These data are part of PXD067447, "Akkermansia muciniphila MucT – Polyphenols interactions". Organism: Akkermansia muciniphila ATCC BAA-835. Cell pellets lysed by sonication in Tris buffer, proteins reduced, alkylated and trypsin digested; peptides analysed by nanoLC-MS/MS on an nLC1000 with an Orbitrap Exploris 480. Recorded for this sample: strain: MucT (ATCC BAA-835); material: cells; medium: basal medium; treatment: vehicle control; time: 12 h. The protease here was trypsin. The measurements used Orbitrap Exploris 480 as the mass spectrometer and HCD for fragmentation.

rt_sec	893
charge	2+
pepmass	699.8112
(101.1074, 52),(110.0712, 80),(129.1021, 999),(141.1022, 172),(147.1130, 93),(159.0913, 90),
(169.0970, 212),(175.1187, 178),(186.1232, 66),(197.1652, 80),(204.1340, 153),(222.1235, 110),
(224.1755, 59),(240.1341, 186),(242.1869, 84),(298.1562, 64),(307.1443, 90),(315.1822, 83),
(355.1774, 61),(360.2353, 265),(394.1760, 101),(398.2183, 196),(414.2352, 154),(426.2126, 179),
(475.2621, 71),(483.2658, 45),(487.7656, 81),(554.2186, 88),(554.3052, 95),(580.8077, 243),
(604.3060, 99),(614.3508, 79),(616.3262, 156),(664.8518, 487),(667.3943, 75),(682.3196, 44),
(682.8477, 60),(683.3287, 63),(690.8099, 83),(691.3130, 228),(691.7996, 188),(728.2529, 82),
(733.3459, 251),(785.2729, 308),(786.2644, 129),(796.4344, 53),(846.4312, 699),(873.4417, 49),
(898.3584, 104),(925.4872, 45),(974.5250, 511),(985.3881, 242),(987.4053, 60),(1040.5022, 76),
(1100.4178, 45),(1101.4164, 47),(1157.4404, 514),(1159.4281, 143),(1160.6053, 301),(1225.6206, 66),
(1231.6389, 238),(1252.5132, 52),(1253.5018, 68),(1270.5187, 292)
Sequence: KLGDSLGC[Propionamide]GCSCGK
P(correct): 0.70
Precursor neutral mass: 1397.608 Da
Fragment matches: y1 = 147.1130, y2 = 204.1340, y3 = 307.1443, y4 = 394.1760, y7 = 728.2529, y8 = 785.2729, y9 = 898.3584, y10 = 985.3881, y11 = 1100.4178, y12 = 1157.4404, y13 = 1270.5187, b2 = 242.1869, b4 = 414.2352, b6 = 614.3508, b13 = 1252.5132, y1-H2O = 129.1021, y2-H2O = 186.1232, y13-NH3 = 1253.5018, b2-H2O = 224.1755, a1 = 101.1074, precursor-H2O(2+) = 690.8099, y11 iso1 = 1101.4164